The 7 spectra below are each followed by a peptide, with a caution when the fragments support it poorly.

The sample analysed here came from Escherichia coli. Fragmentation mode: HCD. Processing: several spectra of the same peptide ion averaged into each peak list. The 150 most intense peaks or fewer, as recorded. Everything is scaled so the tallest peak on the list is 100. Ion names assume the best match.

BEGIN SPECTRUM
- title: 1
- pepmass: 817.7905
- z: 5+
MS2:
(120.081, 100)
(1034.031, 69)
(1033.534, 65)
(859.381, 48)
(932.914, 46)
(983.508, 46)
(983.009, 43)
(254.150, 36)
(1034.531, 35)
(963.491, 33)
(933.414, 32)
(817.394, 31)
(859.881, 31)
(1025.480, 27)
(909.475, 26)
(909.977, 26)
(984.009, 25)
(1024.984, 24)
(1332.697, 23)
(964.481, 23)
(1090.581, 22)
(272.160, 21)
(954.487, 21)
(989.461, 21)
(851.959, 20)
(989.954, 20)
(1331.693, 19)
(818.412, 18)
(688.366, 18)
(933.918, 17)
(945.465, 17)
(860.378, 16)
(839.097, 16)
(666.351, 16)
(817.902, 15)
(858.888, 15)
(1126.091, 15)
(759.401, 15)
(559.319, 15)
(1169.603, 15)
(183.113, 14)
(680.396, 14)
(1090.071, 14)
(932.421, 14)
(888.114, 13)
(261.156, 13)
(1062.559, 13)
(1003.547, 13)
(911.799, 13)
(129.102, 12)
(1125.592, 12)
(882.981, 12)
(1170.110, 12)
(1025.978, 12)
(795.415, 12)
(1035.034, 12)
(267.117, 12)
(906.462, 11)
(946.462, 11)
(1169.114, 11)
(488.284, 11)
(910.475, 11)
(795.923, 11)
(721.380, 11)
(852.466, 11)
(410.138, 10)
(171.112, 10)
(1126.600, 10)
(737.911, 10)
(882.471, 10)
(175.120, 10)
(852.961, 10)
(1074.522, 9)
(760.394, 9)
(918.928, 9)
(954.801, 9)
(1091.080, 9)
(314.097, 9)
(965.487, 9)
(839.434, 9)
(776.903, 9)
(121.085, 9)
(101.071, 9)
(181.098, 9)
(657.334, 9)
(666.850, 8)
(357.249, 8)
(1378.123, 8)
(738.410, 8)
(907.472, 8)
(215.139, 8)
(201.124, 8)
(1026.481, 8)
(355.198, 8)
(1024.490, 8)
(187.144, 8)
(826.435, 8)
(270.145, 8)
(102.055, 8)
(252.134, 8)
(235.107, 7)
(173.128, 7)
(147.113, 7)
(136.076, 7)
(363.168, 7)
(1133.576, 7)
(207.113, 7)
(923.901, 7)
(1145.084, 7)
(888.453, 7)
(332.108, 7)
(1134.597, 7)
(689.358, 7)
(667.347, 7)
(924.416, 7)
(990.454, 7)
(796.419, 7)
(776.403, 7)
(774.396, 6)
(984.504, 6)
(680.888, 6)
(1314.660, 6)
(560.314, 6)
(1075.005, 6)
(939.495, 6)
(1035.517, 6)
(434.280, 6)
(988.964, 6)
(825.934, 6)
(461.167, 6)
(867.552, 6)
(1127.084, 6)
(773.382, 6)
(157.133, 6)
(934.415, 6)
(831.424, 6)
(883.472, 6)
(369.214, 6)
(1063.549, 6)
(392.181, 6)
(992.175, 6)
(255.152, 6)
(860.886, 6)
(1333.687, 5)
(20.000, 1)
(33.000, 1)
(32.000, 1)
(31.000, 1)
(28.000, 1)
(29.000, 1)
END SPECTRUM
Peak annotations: 101.071 is Q immonium | 102.055 is E immonium | 120.081 is F immonium | 121.085 is F immonium isotope | 129.102 is y1-H2O | 147.113 is y1 | 252.134 is internal PTA-H2O | 254.150 is internal TAV-H2O | 255.152 is internal TAV-H2O isotope | 261.156 is y2 | 270.145 is internal PTA | 272.160 is internal TAV | 314.097 is internal DES-H2O | 332.108 is internal DES | 363.168 is internal SFQ | 369.214 is internal PTAV | 488.284 is y4 | 559.319 is y5 | 560.314 is y5 isotope | 657.334 is b12 2+ | 666.351 is y13 2+ | 666.850 is y13 2+ isotope | 667.347 is y13 2+ 2nd isotope | 688.366 is y6 | 689.358 is y6 isotope | 721.380 is y14-H2O 2+ | 759.401 is y7 | 760.394 is y7 isotope | 795.415 is y15-NH3 2+ | 795.923 is y15-NH3 2+ isotope | 796.419 is y15-NH3 2+ 2nd isotope | 859.381 is b15 2+ | 859.881 is b15 2+ isotope | 860.378 is b15 2+ 2nd isotope | 860.886 is b15 2+ 3rd isotope | 906.462 is y8 | 907.472 is y8 isotope | 923.901 is b16-H2O 2+ | 924.416 is b16-NH3 2+ | 932.914 is b16 2+ | 933.414 is b16 2+ isotope | 933.918 is b16 2+ 2nd isotope | 934.415 is b16 2+ 3rd isotope | 939.495 is b9 | 945.465 is y9-H2O | 946.462 is y9-H2O isotope | 963.491 is y9 | 964.481 is y9 isotope | 965.487 is y9 2nd isotope | 989.461 is b17 2+ | 989.954 is b17 2+ isotope | 990.454 is b17 2+ 2nd isotope | 1024.984 is b18 2+ | 1025.480 is b18 2+ isotope | 1025.978 is b18 2+ 2nd isotope | 1026.481 is b18 2+ 3rd isotope | 1062.559 is y10 | 1063.549 is y10 isotope | 1074.522 is b19 2+ | 1133.576 is y11 | 1134.597 is y11 isotope | 1314.660 is y13-NH3 | 1331.693 is y13 | 1332.697 is y13 isotope | 1333.687 is y13 2nd isotope | 1378.123 is y25-NH3 2+
Rank 1: AADNKKPVN(deam)SWTC(cam)EDFLAVDESFQPTAVGFAEALNNK
Certainty: 0.55
Runners-up: AADN(deam)KKPVNSWTC(cam)EDFLAVDESFQPTAVGFAEALNNK (0.45)

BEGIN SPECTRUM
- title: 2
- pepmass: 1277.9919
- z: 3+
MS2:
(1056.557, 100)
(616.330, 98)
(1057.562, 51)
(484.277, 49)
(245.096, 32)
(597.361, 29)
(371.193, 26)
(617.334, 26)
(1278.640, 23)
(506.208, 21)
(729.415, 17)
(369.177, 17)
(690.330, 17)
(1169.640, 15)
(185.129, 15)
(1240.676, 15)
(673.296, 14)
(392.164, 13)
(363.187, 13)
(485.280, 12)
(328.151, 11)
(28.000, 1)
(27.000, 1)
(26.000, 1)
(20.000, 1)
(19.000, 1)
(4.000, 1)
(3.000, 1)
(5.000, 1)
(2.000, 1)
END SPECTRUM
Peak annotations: 185.129 is b2 | 245.096 is internal PM(ox) | 328.151 is internal PTE | 363.187 is y3 | 369.177 is internal PGVD | 392.164 is internal PM(ox)F | 484.277 is b5 | 485.280 is b5 isotope | 506.208 is internal PM(ox)FN | 597.361 is b6 | 616.330 is y6 | 617.334 is y6 isotope | 690.330 is internal PM(ox)FNLA | 729.415 is y7 | 1056.557 is y10 | 1057.562 is y10 isotope | 1169.640 is y11 | 1240.676 is y12
Rank 1: AIIDAILN(deam)GSLDNAETFTLPM(ox)FNLAIPTELPGVDTK
Certainty: 0.65
Runners-up: AIIDAILNGSLDN(deam)AETFTLPM(ox)FNLAIPTELPGVDTK (0.10); AIIDAILNGSLDNAETFTLPM(ox)FN(deam)LAIPTELPGVDTK (0.10)

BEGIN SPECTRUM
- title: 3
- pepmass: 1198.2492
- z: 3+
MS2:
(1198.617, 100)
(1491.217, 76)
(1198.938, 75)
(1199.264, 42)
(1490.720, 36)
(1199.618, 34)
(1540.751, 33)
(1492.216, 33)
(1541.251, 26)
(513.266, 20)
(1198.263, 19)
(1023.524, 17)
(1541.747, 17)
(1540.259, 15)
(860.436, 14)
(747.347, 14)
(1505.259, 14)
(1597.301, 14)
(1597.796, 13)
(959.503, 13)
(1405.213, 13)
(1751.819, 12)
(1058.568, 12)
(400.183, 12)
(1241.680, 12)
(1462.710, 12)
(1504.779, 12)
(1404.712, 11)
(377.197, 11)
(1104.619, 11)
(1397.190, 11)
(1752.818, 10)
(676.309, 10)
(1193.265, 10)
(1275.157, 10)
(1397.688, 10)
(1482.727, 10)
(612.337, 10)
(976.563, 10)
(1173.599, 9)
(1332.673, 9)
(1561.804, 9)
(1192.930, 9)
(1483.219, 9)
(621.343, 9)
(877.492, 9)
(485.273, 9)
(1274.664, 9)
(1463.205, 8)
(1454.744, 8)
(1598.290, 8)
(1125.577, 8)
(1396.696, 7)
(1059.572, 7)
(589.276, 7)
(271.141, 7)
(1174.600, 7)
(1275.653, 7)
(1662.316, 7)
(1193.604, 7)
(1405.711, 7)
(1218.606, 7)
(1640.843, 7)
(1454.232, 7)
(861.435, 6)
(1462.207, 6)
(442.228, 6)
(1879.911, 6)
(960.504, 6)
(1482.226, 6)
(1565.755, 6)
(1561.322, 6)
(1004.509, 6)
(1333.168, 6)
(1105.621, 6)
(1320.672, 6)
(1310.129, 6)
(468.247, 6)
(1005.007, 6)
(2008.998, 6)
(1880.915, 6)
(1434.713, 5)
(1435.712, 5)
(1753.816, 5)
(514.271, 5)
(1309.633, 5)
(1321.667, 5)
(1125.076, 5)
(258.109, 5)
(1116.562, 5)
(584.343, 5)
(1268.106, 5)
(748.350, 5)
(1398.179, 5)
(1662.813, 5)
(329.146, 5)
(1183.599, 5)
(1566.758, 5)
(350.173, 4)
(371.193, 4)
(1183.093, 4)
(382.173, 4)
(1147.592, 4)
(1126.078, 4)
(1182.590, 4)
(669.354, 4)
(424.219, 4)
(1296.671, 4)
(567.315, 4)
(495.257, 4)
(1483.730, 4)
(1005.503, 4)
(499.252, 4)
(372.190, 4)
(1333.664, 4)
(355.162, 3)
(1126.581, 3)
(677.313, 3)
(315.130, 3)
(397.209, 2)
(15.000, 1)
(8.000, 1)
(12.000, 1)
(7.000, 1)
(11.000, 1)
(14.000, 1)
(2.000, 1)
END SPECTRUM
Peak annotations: 258.109 is internal GAE | 271.141 is b4 | 329.146 is internal AGAE | 371.193 is internal GAEL | 372.190 is a5 | 377.197 is y3 | 382.173 is b5-H2O | 400.183 is b5 | 485.273 is a6 | 495.257 is b6-H2O | 513.266 is b6 | 514.271 is b6 isotope | 584.343 is a7 | 589.276 is y5 | 612.337 is b7 | 669.354 is b8 | 676.309 is y6 | 677.313 is y6 isotope | 747.347 is y7 | 748.350 is y7 isotope | 860.436 is y8 | 861.435 is y8 isotope | 959.503 is y9 | 960.504 is y9 isotope | 1004.509 is y18 2+ | 1005.007 is y18 2+ isotope | 1005.503 is y18 2+ 2nd isotope | 1058.568 is y10 | 1059.572 is y10 isotope | 1116.562 is y20-H2O 2+ | 1125.577 is y20 2+ | 1126.078 is y20 2+ isotope | 1126.581 is y20 2+ 2nd isotope | 1173.599 is y11 | 1174.600 is y11 isotope | 1198.263 is parent 3+ | 1218.606 is y22 2+ | 1268.106 is b24 2+ | 1320.672 is y12 | 1321.667 is y12 isotope | 1332.673 is y24 2+ | 1333.168 is y24 2+ isotope | 1333.664 is y24 2+ 2nd isotope | 1434.713 is y13 | 1435.712 is y13 isotope | 1482.226 is y27-H2O 2+ | 1482.727 is y27-H2O 2+ isotope | 1483.219 is y27-H2O 2+ 2nd isotope | 1483.730 is y27-H2O 2+ 3rd isotope | 1491.217 is y27 2+ | 1540.751 is y28 2+ | 1541.251 is y28 2+ isotope | 1541.747 is y28 2+ 2nd isotope | 1565.755 is y14 | 1566.758 is y14 isotope | 1597.301 is y29 2+ | 1597.796 is y29 2+ isotope | 1598.290 is y29 2+ 2nd isotope | 1751.819 is y16 | 1752.818 is y16 isotope | 1753.816 is y16 2nd isotope | 1879.911 is y17 | 1880.915 is y17 isotope
Rank 1: AAGAELVGMEDLADQ(deam)IKKGEMNFDVVIASPDAMR
Certainty: 0.98
Runners-up: nothing close
Order not shown by the fragments: A1-A4, M9-E10, D11-L12, A13-D14, Q15-I16, G19-E20, P30-D31, A32-R34

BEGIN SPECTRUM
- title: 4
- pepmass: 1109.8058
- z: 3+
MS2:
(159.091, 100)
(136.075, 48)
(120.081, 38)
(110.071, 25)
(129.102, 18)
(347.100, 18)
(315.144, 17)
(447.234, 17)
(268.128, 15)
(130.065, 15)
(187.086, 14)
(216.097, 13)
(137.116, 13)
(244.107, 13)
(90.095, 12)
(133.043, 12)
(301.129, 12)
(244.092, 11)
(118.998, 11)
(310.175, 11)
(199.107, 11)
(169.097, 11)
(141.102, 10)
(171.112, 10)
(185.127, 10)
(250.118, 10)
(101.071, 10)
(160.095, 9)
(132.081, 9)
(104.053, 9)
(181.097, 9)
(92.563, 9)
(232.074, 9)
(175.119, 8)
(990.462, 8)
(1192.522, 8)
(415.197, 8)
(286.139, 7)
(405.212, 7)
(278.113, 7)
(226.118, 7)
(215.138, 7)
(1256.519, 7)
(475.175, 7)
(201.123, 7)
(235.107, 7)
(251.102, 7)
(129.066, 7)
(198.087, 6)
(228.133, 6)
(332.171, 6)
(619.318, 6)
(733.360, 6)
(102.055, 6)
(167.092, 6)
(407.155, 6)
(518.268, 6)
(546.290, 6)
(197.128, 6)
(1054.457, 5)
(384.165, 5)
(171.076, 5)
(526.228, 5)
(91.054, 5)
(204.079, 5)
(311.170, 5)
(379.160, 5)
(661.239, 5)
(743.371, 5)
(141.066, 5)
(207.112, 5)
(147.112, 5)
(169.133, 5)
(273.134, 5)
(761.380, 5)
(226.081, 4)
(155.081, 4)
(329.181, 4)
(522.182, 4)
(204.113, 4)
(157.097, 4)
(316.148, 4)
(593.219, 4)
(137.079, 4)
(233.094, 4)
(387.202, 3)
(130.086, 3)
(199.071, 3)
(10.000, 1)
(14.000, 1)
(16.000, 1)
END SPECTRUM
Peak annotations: 101.071 is a2 | 102.055 is E immonium | 104.053 is M immonium | 110.071 is H immonium | 120.081 is F immonium | 129.066 is b2 | 129.102 is y1-H2O | 130.086 is y1-NH3 | 133.043 is C(cam) immonium | 136.075 is Y immonium | 137.079 is Y immonium isotope | 147.112 is y1 | 159.091 is W immonium | 160.095 is W immonium isotope | 268.128 is internal PTS-H2O | 286.139 is internal PTS | 310.175 is y2 | 311.170 is internal LNT-H2O | 315.144 is b3 | 316.148 is internal LSN(deam) | 329.181 is internal LNT | 347.100 is internal C(cam)AD | 407.155 is internal YNE | 447.234 is y3 | 475.175 is b4 | 518.268 is y4 | 522.182 is internal DYNE | 546.290 is internal PTSFL | 619.318 is y5 | 661.239 is b6 | 733.360 is y6 | 990.462 is y9-CH4SO | 1054.457 is y9 | 1192.522 is y11-CH4SO | 1256.519 is y11
Rank 1: AGWC(cam)ADYNEPTSFLNTMLSN(deam)SSM(ox)NTAHYK
Certainty: 0.75
Runners-up: AGWC(cam)ADYN(deam)EPTSFLNTMLSNSSM(ox)NTAHYK (0.05); AGWC(cam)ADYNEPTSFLN(deam)TMLSNSSM(ox)NTAHYK (0.05)

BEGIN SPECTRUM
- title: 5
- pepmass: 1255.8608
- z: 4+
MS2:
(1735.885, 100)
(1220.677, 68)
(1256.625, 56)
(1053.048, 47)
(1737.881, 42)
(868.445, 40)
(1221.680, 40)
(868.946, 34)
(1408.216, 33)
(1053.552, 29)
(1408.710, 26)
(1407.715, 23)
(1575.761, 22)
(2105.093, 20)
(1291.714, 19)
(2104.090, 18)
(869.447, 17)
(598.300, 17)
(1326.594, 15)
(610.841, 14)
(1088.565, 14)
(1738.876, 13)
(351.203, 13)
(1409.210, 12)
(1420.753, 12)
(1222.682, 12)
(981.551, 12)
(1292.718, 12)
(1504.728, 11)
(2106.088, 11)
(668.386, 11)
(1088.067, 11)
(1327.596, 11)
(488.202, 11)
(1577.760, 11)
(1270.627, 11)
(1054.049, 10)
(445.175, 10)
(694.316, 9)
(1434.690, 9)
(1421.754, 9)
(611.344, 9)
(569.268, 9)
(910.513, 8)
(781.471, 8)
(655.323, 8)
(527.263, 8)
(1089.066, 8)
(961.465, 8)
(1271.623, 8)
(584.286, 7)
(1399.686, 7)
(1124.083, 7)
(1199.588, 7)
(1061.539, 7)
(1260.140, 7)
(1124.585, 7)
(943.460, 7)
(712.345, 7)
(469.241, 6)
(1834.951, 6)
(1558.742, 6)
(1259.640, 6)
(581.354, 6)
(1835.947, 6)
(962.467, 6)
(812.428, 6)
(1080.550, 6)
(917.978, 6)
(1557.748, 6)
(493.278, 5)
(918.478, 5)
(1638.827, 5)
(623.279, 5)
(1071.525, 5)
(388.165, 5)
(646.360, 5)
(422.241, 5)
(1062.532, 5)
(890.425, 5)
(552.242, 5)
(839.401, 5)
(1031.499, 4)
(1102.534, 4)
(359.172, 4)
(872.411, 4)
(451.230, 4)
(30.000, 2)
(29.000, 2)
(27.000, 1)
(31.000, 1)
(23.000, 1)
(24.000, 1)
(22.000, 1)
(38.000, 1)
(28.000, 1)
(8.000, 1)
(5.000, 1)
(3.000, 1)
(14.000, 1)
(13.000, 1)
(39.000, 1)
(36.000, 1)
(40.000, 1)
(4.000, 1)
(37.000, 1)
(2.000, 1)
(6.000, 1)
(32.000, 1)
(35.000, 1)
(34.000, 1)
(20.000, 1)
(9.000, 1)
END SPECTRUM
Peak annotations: 359.172 is internal VMQ | 388.165 is internal MQQ | 445.175 is internal PSME | 451.230 is b6-H2O | 469.241 is b6 | 569.268 is internal PAQSNA | 581.354 is y5 | 584.286 is internal PVMQQ | 598.300 is b7-H2O | 610.841 is y12 2+ | 611.344 is y12 2+ isotope | 646.360 is y13 2+ | 655.323 is internal PVMQQA | 668.386 is y6 | 781.471 is y7 | 812.428 is b9 | 868.445 is y17 2+ | 868.946 is y17 2+ isotope | 869.447 is y17 2+ 2nd isotope | 910.513 is y8 | 917.978 is y18 2+ | 918.478 is y18 2+ isotope | 981.551 is y9 | 1071.525 is b11 | 1088.067 is y22 2+ | 1088.565 is y22 2+ isotope | 1089.066 is y22 2+ 2nd isotope | 1199.588 is b12 | 1220.677 is y12 | 1221.680 is y12 isotope | 1222.682 is y12 2nd isotope | 1259.640 is y26 2+ | 1260.140 is y26 2+ isotope | 1270.627 is b13 | 1271.623 is b13 isotope | 1291.714 is y13 | 1292.718 is y13 isotope | 1407.715 is y29 2+ | 1408.216 is y29 2+ isotope | 1408.710 is y29 2+ 2nd isotope | 1409.210 is y29 2+ 3rd isotope | 1420.753 is y14 | 1421.754 is y14 isotope | 1504.728 is b15 | 1557.748 is b16-H2O | 1558.742 is b16-NH3 | 1575.761 is b16 | 1638.827 is y16 | 1735.885 is y17 | 1834.951 is y18 | 1835.947 is y18 isotope | 2104.090 is y21 | 2105.093 is y21 isotope | 2106.088 is y21 2nd isotope
Rank 1: AAPAASFPVMQQAYAAPMM(ox)QQPAQSNAAAPATVPSMEAPAAAEISGHIVR
Certainty: 0.45
Runners-up: AAPAASFPVMQQAYAAPM(ox)MQQPAQSNAAAPATVPSMEAPAAAEISGHIVR (0.45)

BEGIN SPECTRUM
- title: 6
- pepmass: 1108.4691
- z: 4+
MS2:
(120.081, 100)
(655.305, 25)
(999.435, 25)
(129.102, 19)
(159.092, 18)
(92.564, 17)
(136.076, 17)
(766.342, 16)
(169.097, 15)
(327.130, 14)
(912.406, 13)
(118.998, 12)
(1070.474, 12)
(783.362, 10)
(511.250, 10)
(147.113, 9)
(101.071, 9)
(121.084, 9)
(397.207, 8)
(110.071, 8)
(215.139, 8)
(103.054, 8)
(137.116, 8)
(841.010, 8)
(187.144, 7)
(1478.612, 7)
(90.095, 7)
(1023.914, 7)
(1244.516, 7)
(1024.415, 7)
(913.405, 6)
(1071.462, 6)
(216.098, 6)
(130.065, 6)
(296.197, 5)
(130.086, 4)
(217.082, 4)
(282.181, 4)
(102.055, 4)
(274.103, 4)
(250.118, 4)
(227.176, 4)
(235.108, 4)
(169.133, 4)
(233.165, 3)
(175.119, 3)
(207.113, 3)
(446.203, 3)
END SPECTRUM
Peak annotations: 101.071 is Q immonium | 102.055 is E immonium | 110.071 is H immonium | 120.081 is F immonium | 121.084 is F immonium isotope | 129.102 is y1-H2O | 130.086 is y1-NH3 | 136.076 is Y immonium | 147.113 is y1 | 159.092 is W immonium | 187.144 is internal TL-CO | 207.113 is internal FS-CO | 215.139 is internal TL | 217.082 is internal SE | 235.108 is internal FS | 274.103 is internal TGD | 327.130 is internal PDN | 397.207 is y3 | 511.250 is y4 | 655.305 is y6 | 766.342 is b7 | 783.362 is y7 | 841.010 is b23 3+ | 912.406 is y8 | 913.405 is y8 isotope | 999.435 is y9 | 1070.474 is y10 | 1071.462 is y10 isotope | 1478.612 is y14
Rank 1: AKDGEHQTVM(ox)MGWTGDN(deam)GDPDNFFATLFSCAASEQGSNYSK
Certainty: 0.30
Runners-up: AKDGEHQTVM(ox)MGWTGDNGDPDN(deam)FFATLFSCAASEQGSNYSK (0.30); AKDGEHQTVMM(ox)GWTGDNGDPDN(deam)FFATLFSCAASEQGSNYSK (0.30)

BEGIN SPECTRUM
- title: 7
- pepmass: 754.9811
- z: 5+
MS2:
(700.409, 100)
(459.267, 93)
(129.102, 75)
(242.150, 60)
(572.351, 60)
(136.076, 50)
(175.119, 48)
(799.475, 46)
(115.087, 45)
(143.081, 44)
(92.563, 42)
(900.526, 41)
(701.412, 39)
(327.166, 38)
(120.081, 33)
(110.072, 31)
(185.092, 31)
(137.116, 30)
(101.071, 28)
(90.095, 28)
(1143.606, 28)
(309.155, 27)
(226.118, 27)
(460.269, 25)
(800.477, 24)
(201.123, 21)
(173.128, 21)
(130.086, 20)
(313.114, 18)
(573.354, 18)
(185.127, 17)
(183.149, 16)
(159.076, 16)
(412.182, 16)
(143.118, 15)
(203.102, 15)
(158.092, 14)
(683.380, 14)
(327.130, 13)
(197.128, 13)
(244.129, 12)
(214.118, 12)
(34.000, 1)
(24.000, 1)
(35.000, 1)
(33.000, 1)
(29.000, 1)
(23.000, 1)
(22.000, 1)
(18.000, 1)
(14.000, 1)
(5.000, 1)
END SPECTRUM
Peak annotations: 101.071 is Q immonium | 110.072 is H immonium | 115.087 is a2 | 120.081 is F immonium | 143.081 is b2 | 158.092 is y1-NH3 | 159.076 is internal GT | 173.128 is internal TV-CO | 175.119 is y1 | 185.092 is internal TT-H2O | 201.123 is internal TV | 203.102 is internal TT | 214.118 is internal VN | 226.118 is b3-H2O | 242.150 is internal QL | 244.129 is b3 | 327.166 is b4-H2O | 459.267 is y4 | 460.269 is y4 isotope | 572.351 is y5 | 573.354 is y5 isotope | 683.380 is y6-NH3 | 700.409 is y6 | 701.412 is y6 isotope | 799.475 is y7 | 800.477 is y7 isotope | 900.526 is y8 | 1143.606 is y10
Rank 1: AATTVN(deam)GGTVHFKGEVVNAACAVDAGSVDQTVQLGQVR
Certainty: 0.50
Runners-up: AATTVNGGTVHFKGEVVN(deam)AACAVDAGSVDQTVQLGQVR (0.10)